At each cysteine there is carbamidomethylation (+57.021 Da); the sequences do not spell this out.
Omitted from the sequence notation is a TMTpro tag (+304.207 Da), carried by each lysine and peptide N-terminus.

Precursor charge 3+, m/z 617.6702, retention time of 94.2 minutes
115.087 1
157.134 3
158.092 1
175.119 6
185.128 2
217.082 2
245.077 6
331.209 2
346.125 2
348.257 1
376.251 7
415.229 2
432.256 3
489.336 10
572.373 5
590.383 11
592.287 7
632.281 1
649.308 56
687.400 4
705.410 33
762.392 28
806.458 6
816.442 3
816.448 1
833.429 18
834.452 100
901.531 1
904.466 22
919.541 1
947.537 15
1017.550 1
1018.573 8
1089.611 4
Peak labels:
  834.452 b5
  649.308 y6
  705.410 b4
  762.392 y7
  904.466 y9
  833.429 y8
  947.537 b6
  590.383 b3
  489.336 b2
  1018.573 b7
  592.287 y5
  376.251 b1
  245.077 internal DE
  175.119 y1
  806.458 a5
  572.373 b3-H2O
  687.400 b4-H2O
  1089.611 b8
  432.256 y4
  157.134 internal LA-CO
  816.442 b5-H2O
  331.209 y3
  217.082 internal TD
  185.128 internal LA
  415.229 y4-NH3
  346.125 internal TDE
  632.281 y6-NH3
  1017.550 y10
  158.092 y1-NH3
  919.541 a6
  348.257 a1
Top candidate: ALTDELAALGCTGVR (0.99)
PTMs: only the fixed ones; Molecular formula: C72[13C]7H136N20[15N]2O26S; Theoretical neutral mass: 1849.9892 Da; Mass error: -0.3 ppm; Explained intensity: 99%; Protein match: Estradiol 17-beta-dehydrogenase 11 (Hsd17b11, Q6AYS8); Protein positions: 198-212; Protein's organism: Rattus norvegicus

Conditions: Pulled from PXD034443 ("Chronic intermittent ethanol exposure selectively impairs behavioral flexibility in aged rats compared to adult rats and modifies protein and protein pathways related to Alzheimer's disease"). The biological source of the sample is Rattus norvegicus. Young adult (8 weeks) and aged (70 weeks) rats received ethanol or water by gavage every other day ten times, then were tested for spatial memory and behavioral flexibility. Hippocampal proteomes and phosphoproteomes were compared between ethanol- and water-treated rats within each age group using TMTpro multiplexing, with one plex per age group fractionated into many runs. Recorded for this sample: material: hippocampus; time: young adult (8 weeks old at start); tmt mix: ethanol gavage and water gavage rats; fraction: 1. Protease used: trypsin. What were the spectra measured on? Q Exactive HF.